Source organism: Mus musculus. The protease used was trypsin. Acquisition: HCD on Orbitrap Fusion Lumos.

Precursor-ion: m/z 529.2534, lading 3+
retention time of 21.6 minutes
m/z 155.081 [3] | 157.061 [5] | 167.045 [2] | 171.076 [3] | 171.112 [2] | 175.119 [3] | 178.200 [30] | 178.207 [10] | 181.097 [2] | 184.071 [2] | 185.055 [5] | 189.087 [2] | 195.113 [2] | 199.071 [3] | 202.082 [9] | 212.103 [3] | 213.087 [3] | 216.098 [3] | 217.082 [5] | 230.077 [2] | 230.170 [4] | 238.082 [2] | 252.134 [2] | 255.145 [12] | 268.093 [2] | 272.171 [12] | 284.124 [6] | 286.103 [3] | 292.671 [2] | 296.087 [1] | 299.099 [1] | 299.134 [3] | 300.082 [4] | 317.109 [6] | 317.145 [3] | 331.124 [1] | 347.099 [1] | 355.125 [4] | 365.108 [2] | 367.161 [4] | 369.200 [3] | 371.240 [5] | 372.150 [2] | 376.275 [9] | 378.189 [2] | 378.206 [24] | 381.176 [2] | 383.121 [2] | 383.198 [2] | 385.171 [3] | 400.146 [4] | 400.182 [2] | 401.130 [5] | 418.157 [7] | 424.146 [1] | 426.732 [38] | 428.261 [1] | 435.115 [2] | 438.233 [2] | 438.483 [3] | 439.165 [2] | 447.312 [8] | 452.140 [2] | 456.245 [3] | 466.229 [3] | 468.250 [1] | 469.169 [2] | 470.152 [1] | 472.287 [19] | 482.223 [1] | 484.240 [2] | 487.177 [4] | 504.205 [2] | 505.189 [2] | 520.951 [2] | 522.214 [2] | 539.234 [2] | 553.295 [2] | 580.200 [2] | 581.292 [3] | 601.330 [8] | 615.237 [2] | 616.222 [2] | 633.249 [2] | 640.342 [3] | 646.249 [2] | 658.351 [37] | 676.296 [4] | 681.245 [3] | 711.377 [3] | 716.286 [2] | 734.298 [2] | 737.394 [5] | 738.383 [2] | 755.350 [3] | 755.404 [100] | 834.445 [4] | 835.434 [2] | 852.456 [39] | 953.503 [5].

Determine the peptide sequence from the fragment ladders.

The precursor is at m/z 529.2534, its charge is 3+, and its neutral mass is 1584.738 Da.

Beginning at water plus a proton (19.018), read the y ions from the C-terminus:
y1 175.119: +156.101 = R
y2 272.171: +97.052 = P
y3 371.240: +99.069 = V
y4 472.287: +101.047 = T
y5 601.330: +129.043 = E
y6 658.351: +57.021 = G
y7 755.404: +97.053 = P
y8 852.456: +97.052 = P
y9 953.503: +101.047 = T
MH+ - last y ion: 632.24 = a stretch of undetermined residues

With a proton (1.007) as the starting point, the b ladder from the N-terminus reads:
b2 202.082: +201.075 = perhaps N + S (order unknown)
b3 317.109: +115.027 = D
b4 418.157: +101.048 = T
b5 505.189: +87.032 = S
b6 633.249: +128.060 = Q
b7 734.298: +101.049 = T

Result: (201.075 Da)DTSQTPPGETVPR, incomplete where a mass is shown.

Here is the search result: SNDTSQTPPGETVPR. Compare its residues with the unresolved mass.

- SN: calculated 201.075, observed 201.075
The peptide's calculated mass is 1584.738 Da.

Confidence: 99%
Ion assignments:
y1	175.119
y2	272.171
y3	371.240
y4	472.287
y5	601.330
y6	658.351
y7	755.404
y7++	378.206
y8	852.456
y8++	426.732
y9	953.503
b2	202.082
b3	317.109
b4	418.157
b5	505.189
b6	633.249
b7	734.298
y2-NH3	255.145
y6-H2O	640.342
y7-H2O	737.394
y7-NH3	738.383
y7-H2O++	369.200
y8-H2O	834.445
y8-NH3	835.434
y9-H2O++	468.250
b2-H2O	184.071
b2-NH3	185.055
b3-H2O	299.099
b3-NH3	300.082
b4-H2O	400.146
b4-NH3	401.130
b5-H2O	487.177
b6-H2O	615.237
b6-NH3	616.222
b7-H2O	716.286
int(PG)	155.081
int(TS-H2O)	171.076
int(TS)	189.087
int(PP)	195.113
int(DT-H2O)	199.071
int(SQ)	216.098
int(DT)	217.082
int(ND)	230.077
int(PPG)	252.134
int(PGE)	284.124
int(TSQ-H2O)	299.134
int(TSQ)	317.145
int(NDT)	331.124
int(PPGE)	381.176
int(PGET)	385.171
int(PPGET)	482.223
int(PGETV)	484.240
int(PPGETV)	581.292